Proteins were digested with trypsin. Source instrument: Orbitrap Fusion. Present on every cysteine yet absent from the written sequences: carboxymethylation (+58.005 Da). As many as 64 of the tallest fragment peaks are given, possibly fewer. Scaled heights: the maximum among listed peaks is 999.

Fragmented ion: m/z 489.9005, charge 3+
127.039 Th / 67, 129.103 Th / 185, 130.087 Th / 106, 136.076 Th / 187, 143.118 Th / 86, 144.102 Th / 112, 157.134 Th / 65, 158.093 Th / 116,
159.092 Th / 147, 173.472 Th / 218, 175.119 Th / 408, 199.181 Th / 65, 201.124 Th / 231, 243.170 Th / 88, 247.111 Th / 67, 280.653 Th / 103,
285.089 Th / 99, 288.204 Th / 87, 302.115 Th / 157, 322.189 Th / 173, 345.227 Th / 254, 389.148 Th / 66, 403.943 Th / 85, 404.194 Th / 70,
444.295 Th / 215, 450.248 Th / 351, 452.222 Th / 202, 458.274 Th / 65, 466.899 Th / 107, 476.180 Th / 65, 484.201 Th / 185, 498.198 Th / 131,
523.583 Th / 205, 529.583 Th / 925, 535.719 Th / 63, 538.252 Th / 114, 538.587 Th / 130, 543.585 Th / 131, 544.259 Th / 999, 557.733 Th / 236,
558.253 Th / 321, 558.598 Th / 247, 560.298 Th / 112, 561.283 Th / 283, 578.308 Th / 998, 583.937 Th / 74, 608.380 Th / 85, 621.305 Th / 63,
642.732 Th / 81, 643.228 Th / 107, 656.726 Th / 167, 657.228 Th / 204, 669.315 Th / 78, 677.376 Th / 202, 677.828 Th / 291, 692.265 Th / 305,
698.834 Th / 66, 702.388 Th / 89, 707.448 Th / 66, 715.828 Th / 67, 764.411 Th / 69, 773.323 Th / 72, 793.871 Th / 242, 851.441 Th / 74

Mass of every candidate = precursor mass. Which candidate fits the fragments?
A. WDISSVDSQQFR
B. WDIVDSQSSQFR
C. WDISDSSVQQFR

WDISDSSVQQFR, listed as C.

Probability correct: 0.99
Interpreted peaks: 158.093 [y1-NH3], 159.092 [imm(W)], 175.119 [y1], 302.115 [b2], 322.189 [y2], 404.194 [internal QQF], 450.248 [y3], 560.298 [y4-H2O], 561.283 [y4-NH3], 578.308 [y4], 677.376 [y5], 764.411 [y6], 851.441 [y7]